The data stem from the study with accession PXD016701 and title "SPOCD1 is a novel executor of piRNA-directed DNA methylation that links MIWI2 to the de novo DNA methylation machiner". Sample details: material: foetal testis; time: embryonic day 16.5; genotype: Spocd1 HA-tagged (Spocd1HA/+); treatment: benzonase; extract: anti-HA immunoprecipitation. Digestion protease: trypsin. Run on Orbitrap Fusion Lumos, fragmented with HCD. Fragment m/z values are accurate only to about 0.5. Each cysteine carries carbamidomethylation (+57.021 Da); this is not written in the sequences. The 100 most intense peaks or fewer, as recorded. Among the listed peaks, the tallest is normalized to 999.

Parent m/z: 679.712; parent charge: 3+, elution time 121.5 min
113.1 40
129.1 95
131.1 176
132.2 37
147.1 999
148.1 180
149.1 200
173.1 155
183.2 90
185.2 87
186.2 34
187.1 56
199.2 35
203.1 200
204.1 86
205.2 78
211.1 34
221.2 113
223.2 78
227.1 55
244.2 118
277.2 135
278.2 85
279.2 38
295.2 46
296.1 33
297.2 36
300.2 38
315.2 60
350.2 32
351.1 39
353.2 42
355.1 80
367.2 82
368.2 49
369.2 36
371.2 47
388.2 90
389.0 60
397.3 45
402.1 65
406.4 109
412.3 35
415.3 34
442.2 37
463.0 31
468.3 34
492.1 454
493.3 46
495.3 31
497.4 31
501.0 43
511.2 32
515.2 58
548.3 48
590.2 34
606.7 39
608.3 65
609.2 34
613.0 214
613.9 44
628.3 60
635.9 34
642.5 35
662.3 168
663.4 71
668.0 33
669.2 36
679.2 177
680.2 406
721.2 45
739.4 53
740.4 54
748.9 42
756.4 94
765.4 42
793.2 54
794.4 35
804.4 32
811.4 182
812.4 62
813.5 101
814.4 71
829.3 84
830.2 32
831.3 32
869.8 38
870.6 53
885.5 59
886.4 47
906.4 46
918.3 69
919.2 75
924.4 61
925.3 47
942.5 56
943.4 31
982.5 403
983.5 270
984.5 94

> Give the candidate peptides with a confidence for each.
#1 LGLQDGSASLLPEQLLSAPK - 99%

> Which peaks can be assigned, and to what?
147.1 is y1 +K | 244.2 is y2 +P | 315.2 is y3 +A | 402.1 is y4 +S | 515.2 is y5 +L | 628.3 is y6 +L | 756.4 is y7 +Q | 885.5 is y8 +E | 982.5 is y9 +P | 492.1 is y9²⁺ | 813.5 is y16²⁺ | 412.3 is b4 | 829.3 is b9 | 942.5 is b10 +L | 129.1 is y1-H2O | 811.4 is b9-H2O | 812.4 is b9-H2O isotope | 830.2 is b9 isotope | 943.4 is b10 isotope | 983.5 is y9 isotope

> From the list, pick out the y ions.
y1, y2, y3, y4, y5, y6, y7, y8, y9 and y16.

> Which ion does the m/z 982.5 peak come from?
What appears at m/z 982.5 is y9, namely the last 9 residues (PEQLLSAPK), charge 1+.

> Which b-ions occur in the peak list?
b4, b9 and b10.